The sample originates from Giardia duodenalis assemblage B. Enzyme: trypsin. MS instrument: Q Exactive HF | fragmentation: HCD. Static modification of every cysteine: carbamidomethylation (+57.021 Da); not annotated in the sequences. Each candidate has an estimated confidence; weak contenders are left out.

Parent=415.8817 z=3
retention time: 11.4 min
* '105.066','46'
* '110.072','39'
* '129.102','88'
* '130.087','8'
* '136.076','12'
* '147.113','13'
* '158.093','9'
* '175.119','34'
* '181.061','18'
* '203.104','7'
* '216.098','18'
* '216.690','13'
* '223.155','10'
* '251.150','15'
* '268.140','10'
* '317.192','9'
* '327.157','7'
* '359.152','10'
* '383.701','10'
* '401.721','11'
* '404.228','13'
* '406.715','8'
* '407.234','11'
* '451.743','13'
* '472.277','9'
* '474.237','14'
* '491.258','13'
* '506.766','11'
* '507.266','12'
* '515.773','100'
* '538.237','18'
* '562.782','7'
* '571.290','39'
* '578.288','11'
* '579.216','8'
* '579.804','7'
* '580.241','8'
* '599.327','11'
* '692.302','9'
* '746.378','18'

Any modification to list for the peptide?
No, none to report.

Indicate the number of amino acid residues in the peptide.
Peptide length = 12 residues.

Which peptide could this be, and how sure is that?
SQQRPASSSAAR (99%)

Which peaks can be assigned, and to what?
y1 +R	175.119
y3 +AA	317.192
y4 +S	404.228
y5 +S	491.258
y6 +S	578.288
y8 +PA	746.378
y9^2 +R	451.743
y10^2 +Q	515.773
y11^2 +Q	579.804
b2 +SQ	216.098
y1-17	158.093
y10-18^2	506.766
y11-17^2	571.290
y10-18^2 M+1	507.266

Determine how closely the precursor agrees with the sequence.
Calc. m/z 415.8813, error +0.9 ppm.

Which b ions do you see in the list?
b2.